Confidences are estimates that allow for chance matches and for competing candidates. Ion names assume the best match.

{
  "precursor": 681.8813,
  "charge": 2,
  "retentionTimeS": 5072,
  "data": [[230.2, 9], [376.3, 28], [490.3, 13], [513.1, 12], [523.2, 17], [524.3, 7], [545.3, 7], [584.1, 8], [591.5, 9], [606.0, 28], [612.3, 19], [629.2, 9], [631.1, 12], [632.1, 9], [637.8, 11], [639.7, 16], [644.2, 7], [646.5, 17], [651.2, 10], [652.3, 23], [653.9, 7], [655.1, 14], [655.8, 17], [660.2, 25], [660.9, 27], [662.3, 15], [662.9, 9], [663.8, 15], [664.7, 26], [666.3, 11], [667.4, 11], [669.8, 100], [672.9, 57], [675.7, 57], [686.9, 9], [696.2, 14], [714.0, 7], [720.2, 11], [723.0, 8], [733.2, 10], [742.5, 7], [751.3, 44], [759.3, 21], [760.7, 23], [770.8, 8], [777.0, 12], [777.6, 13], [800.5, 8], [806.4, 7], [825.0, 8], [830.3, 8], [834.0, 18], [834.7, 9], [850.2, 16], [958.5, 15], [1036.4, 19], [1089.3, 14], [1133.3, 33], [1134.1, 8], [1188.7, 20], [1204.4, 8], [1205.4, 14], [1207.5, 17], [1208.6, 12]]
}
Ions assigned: 751.3 -> y6, 376.3 -> y6^2, 850.2 -> y7 +V, 1036.4 -> y8 +W, 513.1 -> b2 +(tmt)-PW, 612.3 -> b3 +V, 759.3 -> b4 +F, 830.3 -> b5 +A, 958.5 -> b6 +Q, 1089.3 -> b7 +M, 1188.7 -> b8 +V, 742.5 -> b4-17, 672.9 -> precursor-18^2
Top hit: (tmt)-PWVFAQMVR, secure
Mods: a TMT 6/10/11-plex tag on the N-terminus
Elemental formula: C62[13C]4H100N15[15N]O13S
Calculated mass: 1361.7481 Da
Bond coverage: 8 of 8
Protein: Synapsin-1 (Syn1, O88935)
Position in protein: 226-234
Residues whose order the peaks leave open: none

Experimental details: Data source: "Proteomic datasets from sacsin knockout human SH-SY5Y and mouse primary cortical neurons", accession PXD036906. Derived from Mus musculus. Proteolytic enzyme: trypsin. The fragmentation method was CID. Fragment masses are of low resolution, good to about 0.5 m/z.